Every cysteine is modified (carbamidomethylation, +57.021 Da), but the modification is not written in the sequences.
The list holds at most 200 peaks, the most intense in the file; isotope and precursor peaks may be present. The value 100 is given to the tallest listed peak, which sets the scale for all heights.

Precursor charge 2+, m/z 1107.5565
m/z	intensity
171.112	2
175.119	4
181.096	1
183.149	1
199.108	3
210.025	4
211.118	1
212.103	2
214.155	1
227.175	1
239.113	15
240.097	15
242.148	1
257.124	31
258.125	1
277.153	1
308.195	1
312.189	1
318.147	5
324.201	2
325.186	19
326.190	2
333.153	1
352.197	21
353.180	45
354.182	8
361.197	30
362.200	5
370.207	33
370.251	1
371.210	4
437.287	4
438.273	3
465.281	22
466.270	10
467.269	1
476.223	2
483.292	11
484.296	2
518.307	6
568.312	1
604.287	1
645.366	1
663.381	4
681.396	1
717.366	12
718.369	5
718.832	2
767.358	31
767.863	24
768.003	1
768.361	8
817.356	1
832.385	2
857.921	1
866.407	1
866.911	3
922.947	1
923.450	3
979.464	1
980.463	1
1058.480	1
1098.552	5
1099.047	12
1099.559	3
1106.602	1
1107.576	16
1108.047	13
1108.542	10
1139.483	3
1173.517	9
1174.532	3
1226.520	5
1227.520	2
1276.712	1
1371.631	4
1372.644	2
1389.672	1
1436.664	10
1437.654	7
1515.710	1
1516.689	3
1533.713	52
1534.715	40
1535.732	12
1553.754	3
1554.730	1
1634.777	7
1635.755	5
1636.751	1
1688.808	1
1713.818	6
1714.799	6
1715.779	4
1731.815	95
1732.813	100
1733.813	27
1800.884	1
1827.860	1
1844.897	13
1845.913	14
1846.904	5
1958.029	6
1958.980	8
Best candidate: QQILPTPPLSCFDLQDWR
Chance of being right: 99%
Monoisotopic mass: 2213.0939 Da
Mass error: +2.0 ppm
Intensity explained: 83%
Bonds covered: 15 of 17
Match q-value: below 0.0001
Source protein: Pyochelin synthetase PchE (pchE, G3XCV2)
Taxon: Pseudomonas aeruginosa
Neutral mass: 2213.098 Da
Marked peaks: 175.119 [y1]; 361.197 [y2]; 476.223 [y3]; 604.287 [y4]; 717.366 [y5]; 832.385 [y6]; 979.464 [y7]; 1139.483 [y8]; 1226.520 [y9]; 1436.664 [y11]; 718.832 [y11++]; 1533.713 [y12]; 767.358 [y12++]; 1634.777 [y13]; 1731.815 [y14]; 866.407 [y14++]; 1844.897 [y15]; 922.947 [y15++]; 257.124 [b2]; 370.207 [b3]; 483.292 [b4]; 681.396 [b6]; 1515.710 [y12-H2O]; 1516.689 [y12-NH3]; 1713.818 [y14-H2O]; 1714.799 [y14-NH3]; 1827.860 [y15-NH3]; 239.113 [b2-H2O]; 240.097 [b2-NH3]; 352.197 [b3-H2O]; 353.180 [b3-NH3]; 465.281 [b4-H2O]; 466.270 [b4-NH3]; 663.381 [b6-H2O]; 1098.552 [prec-H2O++]; 1099.047 [prec-NH3++]; 171.112 [PT-CO internal]; 181.096 [PT-H2O internal]; 199.108 [PT internal]; 214.155 [QI-CO internal]; 227.175 [IL internal]; 242.148 [QI internal]; 308.195 [PPL internal]; 312.189 [LPT internal]; 258.125 [b2 M+1]; 354.182 [b3-NH3 M+1]; 362.200 [y2 M+1]; 371.210 [b3 M+1]; 467.269 [b4-NH3 M+1]; 484.296 [b4 M+1]; 718.369 [y5 M+1]; 767.863 [y12++ M+1]; 768.361 [y12++ M+2]; 980.463 [y7 M+1]; 1227.520 [y9 M+1]; 1534.715 [y12 M+1]; 1535.732 [y12 M+2]; 1732.813 [y14 M+1]; 1733.813 [y14 M+2]; 1845.913 [y15 M+1]; 1846.904 [y15 M+2]

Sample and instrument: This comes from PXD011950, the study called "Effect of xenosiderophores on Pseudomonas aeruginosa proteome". In terms of species, the sample is from Pseudomonas aeruginosa PAO1. Sample conditions: strain: PAO1; material: cell lysate; medium: iron-starvation medium. The protease here was trypsin. Recorded on Q Exactive.